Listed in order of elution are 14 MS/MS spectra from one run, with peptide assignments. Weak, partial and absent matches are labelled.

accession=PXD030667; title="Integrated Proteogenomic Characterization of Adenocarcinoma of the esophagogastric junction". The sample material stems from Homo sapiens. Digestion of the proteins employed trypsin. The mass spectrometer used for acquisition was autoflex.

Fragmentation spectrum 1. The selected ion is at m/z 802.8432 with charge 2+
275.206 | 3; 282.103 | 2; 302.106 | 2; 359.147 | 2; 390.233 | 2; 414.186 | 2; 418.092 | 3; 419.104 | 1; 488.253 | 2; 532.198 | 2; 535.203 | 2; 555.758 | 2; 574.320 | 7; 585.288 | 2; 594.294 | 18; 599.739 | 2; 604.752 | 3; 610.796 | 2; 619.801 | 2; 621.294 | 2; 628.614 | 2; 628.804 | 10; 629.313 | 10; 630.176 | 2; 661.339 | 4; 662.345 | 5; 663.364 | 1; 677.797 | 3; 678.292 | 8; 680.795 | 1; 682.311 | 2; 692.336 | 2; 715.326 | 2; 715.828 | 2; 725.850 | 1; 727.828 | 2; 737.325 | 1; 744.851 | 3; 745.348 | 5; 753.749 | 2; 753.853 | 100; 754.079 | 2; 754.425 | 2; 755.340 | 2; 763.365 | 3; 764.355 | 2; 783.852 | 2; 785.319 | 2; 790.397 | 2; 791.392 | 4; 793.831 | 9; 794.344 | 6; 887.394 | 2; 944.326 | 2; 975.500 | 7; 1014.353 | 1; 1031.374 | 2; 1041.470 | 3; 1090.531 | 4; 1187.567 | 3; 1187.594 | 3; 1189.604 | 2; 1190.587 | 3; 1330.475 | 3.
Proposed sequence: SYS[Phospho]PDGKESPSDKK
Chance of being right: 98%
Also possible: n/a
Modified residues: phosphorylation on S3
Peak identities: precursor-98(2+) = 753.853 | y11(2+) = 594.294 | y12-98(2+) = 628.804 | precursor-18(2+) = 793.831 | y9 = 975.500 | y5 = 574.320 | precursor-17(2+) = 794.344 | y6 = 661.339 | y10 = 1090.531 | y12(2+) = 677.797 | b12 = 1330.475 | y2 = 275.206 | y11 = 1187.594 | b3 = 418.092 | y7 = 790.397 | y11-18(2+) = 585.288 | b5-98 = 532.198 | b5 = 630.176 | b8 = 944.326 | y9(2+) = 488.253 | b9 = 1031.374 | y3 = 390.233 | b13-98(2+) = 680.795 | b9-17 = 1014.353

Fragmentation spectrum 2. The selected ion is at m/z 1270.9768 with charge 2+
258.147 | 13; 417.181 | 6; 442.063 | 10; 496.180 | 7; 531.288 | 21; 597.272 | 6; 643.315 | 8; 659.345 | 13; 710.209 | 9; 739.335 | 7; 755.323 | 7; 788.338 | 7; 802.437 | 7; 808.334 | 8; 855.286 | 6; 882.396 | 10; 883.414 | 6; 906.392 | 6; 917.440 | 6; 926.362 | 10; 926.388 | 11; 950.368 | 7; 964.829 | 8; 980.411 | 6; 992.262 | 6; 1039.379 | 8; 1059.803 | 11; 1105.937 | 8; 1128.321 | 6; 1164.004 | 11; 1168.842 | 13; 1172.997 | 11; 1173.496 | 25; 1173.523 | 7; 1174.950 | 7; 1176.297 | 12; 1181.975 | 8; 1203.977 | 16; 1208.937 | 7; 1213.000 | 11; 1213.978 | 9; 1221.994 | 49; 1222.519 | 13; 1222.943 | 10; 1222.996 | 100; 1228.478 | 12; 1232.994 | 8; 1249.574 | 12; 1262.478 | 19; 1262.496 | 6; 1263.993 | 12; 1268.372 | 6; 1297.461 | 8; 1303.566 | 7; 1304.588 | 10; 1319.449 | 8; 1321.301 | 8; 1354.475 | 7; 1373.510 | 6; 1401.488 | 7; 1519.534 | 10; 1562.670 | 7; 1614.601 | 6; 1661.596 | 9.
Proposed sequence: S[Phospho]AS[Phospho]NGSKTDTEEEEEQQQQQK
Chance of being right: 20%
Also possible: S[Phospho]ASNGS[Phospho]KTDTEEEEEQQQQQK - 15%; S[Phospho]ASNGSKT[Phospho]DTEEEEEQQQQQK - 15%; S[Phospho]ASNGSKTDT[Phospho]EEEEEQQQQQK - 5%; none of these - 45%
The site of the modification is ambiguous.
Peak identities, taking the likeliest candidate: precursor-98(2+) = 1221.994 | y4 = 531.288 | precursor-17(2+) = 1262.478 | y5 = 659.345 | y2-17 = 258.147 | y10 = 1303.566

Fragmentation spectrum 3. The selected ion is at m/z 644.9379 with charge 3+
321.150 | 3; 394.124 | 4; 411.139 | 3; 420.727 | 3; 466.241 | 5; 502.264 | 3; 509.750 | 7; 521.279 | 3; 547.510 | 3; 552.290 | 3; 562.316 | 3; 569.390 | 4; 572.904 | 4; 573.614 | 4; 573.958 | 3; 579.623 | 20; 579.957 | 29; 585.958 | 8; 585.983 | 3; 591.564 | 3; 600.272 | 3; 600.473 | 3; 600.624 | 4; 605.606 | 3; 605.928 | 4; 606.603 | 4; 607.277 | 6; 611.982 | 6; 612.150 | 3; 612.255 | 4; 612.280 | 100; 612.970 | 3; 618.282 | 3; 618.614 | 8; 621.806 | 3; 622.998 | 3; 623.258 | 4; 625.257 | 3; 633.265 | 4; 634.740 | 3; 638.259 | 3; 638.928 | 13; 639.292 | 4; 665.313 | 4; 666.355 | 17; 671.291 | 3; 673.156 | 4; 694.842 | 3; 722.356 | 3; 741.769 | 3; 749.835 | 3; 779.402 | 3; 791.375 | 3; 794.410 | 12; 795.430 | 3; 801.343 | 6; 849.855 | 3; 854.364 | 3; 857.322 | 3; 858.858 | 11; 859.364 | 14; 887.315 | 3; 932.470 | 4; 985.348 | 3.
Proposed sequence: RS[Phospho]S[Phospho]LSSHSHQSQIYR
Chance of being right: 20%
Also possible: RS[Phospho]SLS[Phospho]SHSHQSQIYR - 20%; RSS[Phospho]LS[Phospho]SHSHQSQIYR - 20%; RSS[Phospho]LSS[Phospho]HSHQSQIYR - 5%; none of these - 35%
The site of the modification is ambiguous.
Peak identities, taking the likeliest candidate: precursor-98(3+) = 612.280 | y5 = 666.355 | precursor-18(3+) = 638.928 | y6 = 794.410 | y8(2+) = 509.750 | y7(2+) = 466.241 | y11(2+) = 665.313 | y2-17 = 321.150 | b12(2+) = 741.769 | y10(2+) = 621.806

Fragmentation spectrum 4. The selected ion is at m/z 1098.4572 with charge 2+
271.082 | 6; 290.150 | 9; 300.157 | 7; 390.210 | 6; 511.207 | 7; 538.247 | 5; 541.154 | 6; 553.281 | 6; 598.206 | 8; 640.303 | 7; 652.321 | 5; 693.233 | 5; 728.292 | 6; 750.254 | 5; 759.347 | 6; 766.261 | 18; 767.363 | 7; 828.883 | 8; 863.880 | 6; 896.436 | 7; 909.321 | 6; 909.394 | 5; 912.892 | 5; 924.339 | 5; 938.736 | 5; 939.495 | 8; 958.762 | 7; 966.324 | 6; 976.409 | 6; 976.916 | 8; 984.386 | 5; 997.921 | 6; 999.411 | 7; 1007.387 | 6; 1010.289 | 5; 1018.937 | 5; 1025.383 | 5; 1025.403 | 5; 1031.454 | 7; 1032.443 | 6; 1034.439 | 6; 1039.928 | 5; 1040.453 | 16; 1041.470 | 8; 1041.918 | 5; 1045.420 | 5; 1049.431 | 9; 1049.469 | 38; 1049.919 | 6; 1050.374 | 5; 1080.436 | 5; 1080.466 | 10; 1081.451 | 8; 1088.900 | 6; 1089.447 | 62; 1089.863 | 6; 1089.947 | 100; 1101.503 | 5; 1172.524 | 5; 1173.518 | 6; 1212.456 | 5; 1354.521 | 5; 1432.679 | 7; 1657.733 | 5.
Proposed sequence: EDKS[Phospho]PETGTAGGSSTASYSAGR
Chance of being right: 90%
Also possible: n/a
Modified residues: phosphorylation on S4
Peak identities: precursor-17(2+) = 1089.947 | precursor-18(2+) = 1089.447 | precursor-98(2+) = 1049.469 | b6 = 766.261 | y18(2+) = 828.883 | y20(2+)+i = 976.916 | y6 = 640.303 | y5 = 553.281 | b9-18 = 1007.387 | y20(2+) = 976.409 | y4 = 390.210 | y21-17(2+) = 1025.403 | b8 = 924.339 | b9 = 1025.383

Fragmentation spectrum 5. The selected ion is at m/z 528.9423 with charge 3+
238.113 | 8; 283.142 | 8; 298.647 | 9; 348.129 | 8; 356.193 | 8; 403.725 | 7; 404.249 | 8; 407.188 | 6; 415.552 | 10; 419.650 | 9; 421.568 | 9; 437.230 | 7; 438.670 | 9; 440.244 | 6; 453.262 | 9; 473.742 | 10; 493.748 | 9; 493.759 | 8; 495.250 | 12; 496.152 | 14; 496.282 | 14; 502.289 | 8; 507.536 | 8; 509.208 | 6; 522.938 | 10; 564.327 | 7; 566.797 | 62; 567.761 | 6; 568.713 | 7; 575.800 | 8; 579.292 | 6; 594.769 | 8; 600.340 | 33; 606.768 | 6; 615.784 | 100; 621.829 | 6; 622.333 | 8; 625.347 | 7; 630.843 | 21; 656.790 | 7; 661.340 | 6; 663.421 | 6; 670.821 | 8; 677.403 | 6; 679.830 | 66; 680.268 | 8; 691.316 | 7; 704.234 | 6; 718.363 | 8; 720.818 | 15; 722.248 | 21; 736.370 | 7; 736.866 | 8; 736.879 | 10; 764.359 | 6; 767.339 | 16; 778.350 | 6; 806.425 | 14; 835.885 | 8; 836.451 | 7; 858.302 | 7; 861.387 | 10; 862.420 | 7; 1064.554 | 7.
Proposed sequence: ILKPASAHS[Phospho]PTQVR
Chance of being right: 90%
Also possible: n/a
Modified residues: phosphorylation on S9
Peak identities: y11(2+) = 615.784 | y12(2+) = 679.830 | y11-98(2+) = 566.797 | y5 = 600.340 | y12-98(2+) = 630.843 | y6 = 767.339 | y7-98 = 806.425 | precursor-98(3+) = 496.282 | precursor-18(3+) = 522.938 | y12-18(2+) = 670.821 | y13(2+)+i = 736.866 | y13(2+) = 736.370 | y11-18(2+) = 606.768 | b7-18 = 663.421

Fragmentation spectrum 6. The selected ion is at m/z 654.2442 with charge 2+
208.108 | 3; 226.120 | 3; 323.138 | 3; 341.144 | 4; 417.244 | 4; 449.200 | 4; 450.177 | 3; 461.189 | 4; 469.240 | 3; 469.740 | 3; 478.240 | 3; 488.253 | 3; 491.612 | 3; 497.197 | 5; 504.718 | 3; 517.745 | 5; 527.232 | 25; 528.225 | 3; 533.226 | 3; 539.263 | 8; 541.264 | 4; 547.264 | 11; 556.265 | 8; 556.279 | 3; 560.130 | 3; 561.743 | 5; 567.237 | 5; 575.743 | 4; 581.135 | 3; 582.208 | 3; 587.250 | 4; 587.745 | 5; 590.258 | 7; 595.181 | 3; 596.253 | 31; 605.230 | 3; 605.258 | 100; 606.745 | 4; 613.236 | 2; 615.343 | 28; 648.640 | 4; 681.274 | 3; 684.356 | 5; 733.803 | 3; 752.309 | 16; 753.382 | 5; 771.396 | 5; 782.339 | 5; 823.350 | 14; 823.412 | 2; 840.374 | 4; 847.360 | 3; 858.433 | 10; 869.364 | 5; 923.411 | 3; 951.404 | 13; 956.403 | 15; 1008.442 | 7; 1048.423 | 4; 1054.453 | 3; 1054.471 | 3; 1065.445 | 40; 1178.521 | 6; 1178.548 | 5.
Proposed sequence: SS[Phospho]PSSS[Phospho]PTLER
Chance of being right: 90%
Also possible: S[Phospho]SPSSS[Phospho]PTLER - 5%
The site of the modification is ambiguous.
Modified residues: phosphorylation on S2 and phosphorylation on S6
Peak identities, taking the likeliest candidate: precursor-98(2+) = 605.258 | y5 = 615.343 | y9(2+) = 527.232 | y8 = 956.403 | y8-98 = 858.433 | y10-98(2+) = 561.743 | y7-98 = 771.396 | y7 = 869.364 | y6 = 782.339 | b4-98 = 341.144 | y3 = 417.244 | y9-98(2+) = 478.240

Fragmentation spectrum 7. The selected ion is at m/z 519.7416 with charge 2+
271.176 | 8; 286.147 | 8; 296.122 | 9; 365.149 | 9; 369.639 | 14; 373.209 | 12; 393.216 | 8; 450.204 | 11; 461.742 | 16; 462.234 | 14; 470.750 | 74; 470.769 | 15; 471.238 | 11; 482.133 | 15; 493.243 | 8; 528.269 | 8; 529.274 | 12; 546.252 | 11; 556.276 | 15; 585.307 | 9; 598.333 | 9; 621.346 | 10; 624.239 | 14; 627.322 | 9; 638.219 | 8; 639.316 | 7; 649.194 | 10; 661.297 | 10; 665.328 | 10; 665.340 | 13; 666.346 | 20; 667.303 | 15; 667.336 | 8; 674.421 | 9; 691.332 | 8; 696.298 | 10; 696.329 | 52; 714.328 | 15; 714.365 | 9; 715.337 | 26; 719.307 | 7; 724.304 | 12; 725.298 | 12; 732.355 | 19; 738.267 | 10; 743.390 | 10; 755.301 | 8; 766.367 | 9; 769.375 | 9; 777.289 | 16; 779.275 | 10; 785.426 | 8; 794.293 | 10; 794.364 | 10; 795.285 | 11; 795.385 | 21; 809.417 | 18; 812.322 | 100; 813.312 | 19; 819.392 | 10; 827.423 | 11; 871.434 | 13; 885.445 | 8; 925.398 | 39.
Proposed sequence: ILGQSS[Phospho]PEK
Chance of being right: 85%
Also possible: ILGQS[Phospho]SPEK - 10%
The site of the modification is ambiguous.
Modified residues: phosphorylation on S6
Peak identities, taking the likeliest candidate: y7 = 812.322 | precursor-98(2+) = 470.750 | y8 = 925.398 | y7-98 = 714.328 | y6-17(2+) = 369.639 | y3 = 373.209 | y7-17 = 795.285 | y8-98 = 827.423 | y6-17 = 738.267 | y7-18 = 794.293 | y6 = 755.301

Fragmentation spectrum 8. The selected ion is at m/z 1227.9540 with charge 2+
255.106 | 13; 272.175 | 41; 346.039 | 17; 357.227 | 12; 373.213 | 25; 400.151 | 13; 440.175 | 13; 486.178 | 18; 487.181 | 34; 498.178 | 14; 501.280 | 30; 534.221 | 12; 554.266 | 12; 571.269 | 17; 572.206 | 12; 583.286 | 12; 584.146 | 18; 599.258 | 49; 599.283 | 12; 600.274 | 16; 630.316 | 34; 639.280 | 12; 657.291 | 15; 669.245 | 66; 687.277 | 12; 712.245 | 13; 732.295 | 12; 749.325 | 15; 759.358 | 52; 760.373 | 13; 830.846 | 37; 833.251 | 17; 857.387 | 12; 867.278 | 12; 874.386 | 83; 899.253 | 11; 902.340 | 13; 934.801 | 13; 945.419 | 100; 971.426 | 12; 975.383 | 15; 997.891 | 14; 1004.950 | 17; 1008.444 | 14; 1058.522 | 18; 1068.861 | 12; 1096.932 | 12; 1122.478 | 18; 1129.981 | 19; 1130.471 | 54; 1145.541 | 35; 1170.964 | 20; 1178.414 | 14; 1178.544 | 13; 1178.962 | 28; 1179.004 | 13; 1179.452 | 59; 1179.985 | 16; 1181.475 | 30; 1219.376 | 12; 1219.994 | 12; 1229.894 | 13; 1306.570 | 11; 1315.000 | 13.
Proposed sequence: S[Phospho]DVSDIGS[Phospho]DNC[Carbamidomethyl]SLADEEQTPR
Chance of being right: 60%
Also possible: SDVS[Phospho]DIGS[Phospho]DNC[Carbamidomethyl]SLADEEQTPR - 35%
The site of the modification is ambiguous.
Peak identities, taking the likeliest candidate: y8 = 945.419 | y7 = 874.386 | y6 = 759.358 | b6-98 = 599.258 | y2 = 272.175 | y15-98(2+) = 830.846 | y10 = 1145.541 | y5 = 630.316 | y4 = 501.280 | precursor-98(2+) = 1178.962 | y3 = 373.213 | y9 = 1058.522 | b5-98 = 486.178 | b5 = 584.146

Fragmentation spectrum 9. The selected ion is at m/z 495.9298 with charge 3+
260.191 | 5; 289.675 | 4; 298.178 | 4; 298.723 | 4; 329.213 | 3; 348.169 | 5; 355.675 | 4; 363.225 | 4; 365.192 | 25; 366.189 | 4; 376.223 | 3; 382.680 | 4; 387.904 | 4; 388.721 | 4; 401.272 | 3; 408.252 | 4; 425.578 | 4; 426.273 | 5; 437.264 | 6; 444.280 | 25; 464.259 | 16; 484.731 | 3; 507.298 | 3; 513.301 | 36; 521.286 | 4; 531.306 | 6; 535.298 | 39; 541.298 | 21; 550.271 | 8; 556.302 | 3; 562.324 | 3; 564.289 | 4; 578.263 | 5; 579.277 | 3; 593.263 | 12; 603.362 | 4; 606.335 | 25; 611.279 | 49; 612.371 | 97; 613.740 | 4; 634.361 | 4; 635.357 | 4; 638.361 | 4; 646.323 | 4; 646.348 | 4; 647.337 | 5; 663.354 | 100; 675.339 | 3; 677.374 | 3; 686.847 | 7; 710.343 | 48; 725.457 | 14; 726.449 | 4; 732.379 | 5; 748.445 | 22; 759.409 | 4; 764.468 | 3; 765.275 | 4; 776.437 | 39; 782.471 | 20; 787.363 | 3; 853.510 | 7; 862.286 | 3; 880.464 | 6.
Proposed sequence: LNHVAAGLVS[Phospho]PSLK
Chance of being right: 98%
Also possible: n/a
Modified residues: phosphorylation on S10
Peak identities: b7 = 663.354 | y6-98 = 612.371 | y5 = 611.279 | y6 = 710.343 | b8 = 776.437 | b5 = 535.298 | y5-98 = 513.301 | y4 = 444.280 | b3 = 365.192 | b6 = 606.335 | a8 = 748.445 | y8-98 = 782.471 | b4 = 464.259 | y7-98 = 725.457 | y5-18 = 593.263 | y9-98 = 853.510 | y13(2+) = 686.847 | y4-18 = 426.273 | b3-17 = 348.169 | y2 = 260.191 | a7 = 635.357 | y7-98(2+) = 363.225 | b8-17 = 759.409 | b8(2+) = 388.721 | y6(2+) = 355.675 | b11-98(2+) = 521.286 | b7-17 = 646.323 | y3-18 = 329.213 | a5 = 507.298

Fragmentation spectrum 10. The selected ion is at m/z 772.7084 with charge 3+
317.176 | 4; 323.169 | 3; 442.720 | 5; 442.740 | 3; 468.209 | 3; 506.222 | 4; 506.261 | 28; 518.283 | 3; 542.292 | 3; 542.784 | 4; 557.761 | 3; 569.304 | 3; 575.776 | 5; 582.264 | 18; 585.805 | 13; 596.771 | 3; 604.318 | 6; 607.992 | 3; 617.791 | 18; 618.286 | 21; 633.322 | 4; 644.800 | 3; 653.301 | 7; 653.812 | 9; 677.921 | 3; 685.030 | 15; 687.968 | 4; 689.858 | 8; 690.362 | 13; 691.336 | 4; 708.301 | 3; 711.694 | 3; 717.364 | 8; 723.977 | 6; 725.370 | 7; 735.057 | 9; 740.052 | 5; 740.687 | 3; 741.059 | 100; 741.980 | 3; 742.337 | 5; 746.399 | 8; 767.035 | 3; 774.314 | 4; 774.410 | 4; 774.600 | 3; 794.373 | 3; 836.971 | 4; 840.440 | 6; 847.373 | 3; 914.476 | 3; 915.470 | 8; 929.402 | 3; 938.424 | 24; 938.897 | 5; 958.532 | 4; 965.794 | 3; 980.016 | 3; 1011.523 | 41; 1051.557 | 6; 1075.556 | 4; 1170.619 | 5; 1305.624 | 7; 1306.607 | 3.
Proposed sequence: AKSES[Phospho]LELPQAAPPQIYHEK
Chance of being right: 45%
Also possible: AKS[Phospho]ESLELPQAAPPQIYHEK - 45%
The site of the modification is ambiguous.
Peak identities, taking the likeliest candidate: y8 = 1011.523 | y8(2+) = 506.261 | b8 = 938.424 | b10(2+) = 582.264 | b11(2+) = 617.791 | y12(2+)+i = 690.362 | y12(2+) = 689.858 | y13(2+) = 746.399 | b12(2+) = 653.301 | b12 = 1305.624 | b12-98(2+) = 604.318 | b8-98 = 840.440 | precursor-98(3+) = 740.052 | b12-17(2+) = 644.800 | precursor-17(3+) = 767.035 | y7 = 914.476 | int PPQ = 323.169

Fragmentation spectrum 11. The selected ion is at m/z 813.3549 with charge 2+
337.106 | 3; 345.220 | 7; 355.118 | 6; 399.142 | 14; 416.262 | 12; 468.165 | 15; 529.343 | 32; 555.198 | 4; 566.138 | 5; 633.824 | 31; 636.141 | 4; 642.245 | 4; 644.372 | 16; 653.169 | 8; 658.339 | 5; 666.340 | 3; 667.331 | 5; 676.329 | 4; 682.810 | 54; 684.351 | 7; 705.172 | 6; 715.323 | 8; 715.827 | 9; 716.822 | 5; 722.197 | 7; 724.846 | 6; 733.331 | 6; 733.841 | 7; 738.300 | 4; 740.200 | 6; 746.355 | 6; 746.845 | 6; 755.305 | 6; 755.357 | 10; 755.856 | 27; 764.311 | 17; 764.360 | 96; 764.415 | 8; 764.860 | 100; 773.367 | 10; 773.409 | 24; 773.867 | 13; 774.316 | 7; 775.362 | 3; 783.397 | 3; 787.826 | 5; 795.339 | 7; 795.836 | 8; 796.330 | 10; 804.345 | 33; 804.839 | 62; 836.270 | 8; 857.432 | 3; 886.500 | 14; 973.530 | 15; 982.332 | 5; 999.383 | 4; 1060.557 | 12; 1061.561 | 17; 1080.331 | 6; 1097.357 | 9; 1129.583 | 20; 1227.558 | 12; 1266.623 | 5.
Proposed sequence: C[Carbamidomethyl]THS[Phospho]SSIEDLALGR
Chance of being right: 99%
Also possible: n/a
Modified residues: carbamidomethylation on C1 and phosphorylation on S4
Peak identities: precursor-98(2+)+i = 764.860 | precursor-98(2+) = 764.360 | precursor-17(2+) = 804.839 | y12(2+) = 682.810 | precursor-18(2+) = 804.345 | y5 = 529.343 | y12-98(2+) = 633.824 | y7 = 773.409 | y11-98 = 1129.583 | y6 = 644.372 | b4-98 = 468.165 | y9 = 973.530 | b3 = 399.142 | y8 = 886.500 | y4 = 416.262 | y10 = 1060.557 | y11 = 1227.558 | b9 = 1097.357 | b5 = 653.169 | y3 = 345.220 | b6-18 = 722.197 | y13-98(2+) = 684.351 | b6 = 740.200 | y13(2+) = 733.331 | b7-98 = 755.305 | b8 = 982.332 | y12-98 = 1266.623 | b4 = 566.138 | b5-98 = 555.198 | b9-98 = 999.383

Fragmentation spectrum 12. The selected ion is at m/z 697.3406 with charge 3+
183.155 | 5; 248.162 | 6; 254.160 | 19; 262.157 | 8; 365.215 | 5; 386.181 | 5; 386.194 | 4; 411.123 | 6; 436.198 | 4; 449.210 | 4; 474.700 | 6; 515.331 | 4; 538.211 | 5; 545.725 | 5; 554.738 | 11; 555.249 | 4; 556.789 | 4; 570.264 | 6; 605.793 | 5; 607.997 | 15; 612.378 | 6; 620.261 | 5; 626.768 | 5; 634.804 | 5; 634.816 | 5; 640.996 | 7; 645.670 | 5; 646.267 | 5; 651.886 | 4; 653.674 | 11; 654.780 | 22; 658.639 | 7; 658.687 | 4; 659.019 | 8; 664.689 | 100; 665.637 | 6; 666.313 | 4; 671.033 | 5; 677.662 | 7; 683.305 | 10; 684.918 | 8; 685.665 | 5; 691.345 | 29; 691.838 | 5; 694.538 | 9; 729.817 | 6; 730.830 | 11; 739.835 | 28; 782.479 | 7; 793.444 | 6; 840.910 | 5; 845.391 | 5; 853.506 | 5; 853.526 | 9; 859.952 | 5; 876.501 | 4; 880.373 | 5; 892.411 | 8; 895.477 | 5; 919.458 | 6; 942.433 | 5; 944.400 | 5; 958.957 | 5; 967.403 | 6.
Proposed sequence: YQGLEHRGS[Phospho]EASPALPGLK
Chance of being right: 40%
Also possible: Y[Phospho]QGLEHRGSEASPALPGLK - 20%; none of these - 40%
The site of the modification is ambiguous.
Peak identities, taking the likeliest candidate: precursor-98(3+) = 664.689 | precursor-18(3+) = 691.345 | b11(2+) = 654.780 | b9(2+) = 554.738 | y8 = 782.479 | b10-98(2+) = 570.264 | b9-18(2+) = 545.725 | b11-17(2+) = 646.267 | b11-98(2+) = 605.793 | y9 = 853.506

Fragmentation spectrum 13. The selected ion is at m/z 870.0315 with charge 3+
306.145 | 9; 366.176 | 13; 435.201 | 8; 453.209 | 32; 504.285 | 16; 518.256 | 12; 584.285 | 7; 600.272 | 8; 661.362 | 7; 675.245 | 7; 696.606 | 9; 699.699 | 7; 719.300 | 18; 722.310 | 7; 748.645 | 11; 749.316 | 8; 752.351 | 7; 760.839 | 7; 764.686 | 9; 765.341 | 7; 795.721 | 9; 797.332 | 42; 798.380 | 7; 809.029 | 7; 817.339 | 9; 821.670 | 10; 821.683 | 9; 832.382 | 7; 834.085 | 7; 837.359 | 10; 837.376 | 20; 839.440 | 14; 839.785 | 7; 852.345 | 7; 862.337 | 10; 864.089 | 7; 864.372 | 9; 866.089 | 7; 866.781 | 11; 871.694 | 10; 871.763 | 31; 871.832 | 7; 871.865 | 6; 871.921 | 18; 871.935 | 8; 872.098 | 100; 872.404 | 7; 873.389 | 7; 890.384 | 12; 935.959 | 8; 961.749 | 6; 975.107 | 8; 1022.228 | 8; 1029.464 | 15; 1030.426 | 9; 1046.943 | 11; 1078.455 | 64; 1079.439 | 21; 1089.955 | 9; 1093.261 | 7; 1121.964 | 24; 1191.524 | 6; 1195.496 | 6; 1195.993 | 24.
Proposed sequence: FAFSPLS[Phospho]EEEEEDEQKEPM[Oxidation]LK
Chance of being right: 90%
Also possible: n/a
Modified residues: phosphorylation on S7 and oxidation on M19
Peak identities: y17(2+) = 1078.455 | y19(3+) = 797.332 | b4 = 453.209 | y18(2+) = 1121.964 | precursor-98(3+) = 837.376 | y4 = 504.285 | y17-98(2+) = 1029.464 | b3 = 366.176 | precursor-17(3+) = 864.372 | int AFS = 306.145 | b4-18 = 435.201 | y12(2+) = 760.839 | y19(2+) = 1195.496

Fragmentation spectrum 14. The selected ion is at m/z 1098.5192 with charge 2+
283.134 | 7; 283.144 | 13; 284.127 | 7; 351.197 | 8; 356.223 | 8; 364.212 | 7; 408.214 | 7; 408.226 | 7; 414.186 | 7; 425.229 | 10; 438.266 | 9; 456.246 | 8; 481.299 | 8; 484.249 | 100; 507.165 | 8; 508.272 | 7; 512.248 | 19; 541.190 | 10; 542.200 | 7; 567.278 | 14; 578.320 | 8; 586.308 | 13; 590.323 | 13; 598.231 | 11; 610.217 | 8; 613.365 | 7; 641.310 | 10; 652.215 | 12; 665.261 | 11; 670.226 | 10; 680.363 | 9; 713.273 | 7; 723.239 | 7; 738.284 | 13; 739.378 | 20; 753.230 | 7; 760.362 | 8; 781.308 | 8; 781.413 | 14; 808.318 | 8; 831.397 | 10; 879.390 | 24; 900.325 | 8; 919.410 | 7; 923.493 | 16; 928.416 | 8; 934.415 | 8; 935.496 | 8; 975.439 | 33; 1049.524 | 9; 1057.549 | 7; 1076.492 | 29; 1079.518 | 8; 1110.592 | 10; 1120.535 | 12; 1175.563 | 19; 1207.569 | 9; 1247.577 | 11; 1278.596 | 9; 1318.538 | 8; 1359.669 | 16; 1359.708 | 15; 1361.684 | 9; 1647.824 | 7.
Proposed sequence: TMS[Phospho]PIQVLAVTGSASSPEQGR
Chance of being right: 55%
Also possible: T[Phospho]MSPIQVLAVTGSASSPEQGR - 30%
The site of the modification is ambiguous.
Peak identities, taking the likeliest candidate: y10 = 975.439 | y11 = 1076.492 | b7-98 = 739.378 | y12 = 1175.563 | b5-98 = 512.248 | b9-98 = 923.493 | y14 = 1359.669 | b6 = 738.284 | b10 = 1120.535 | y8 = 831.397 | b12 = 1278.596 | precursor-98(2+) = 1049.524 | int PIQV = 438.266 | b5 = 610.217 | y7 = 760.362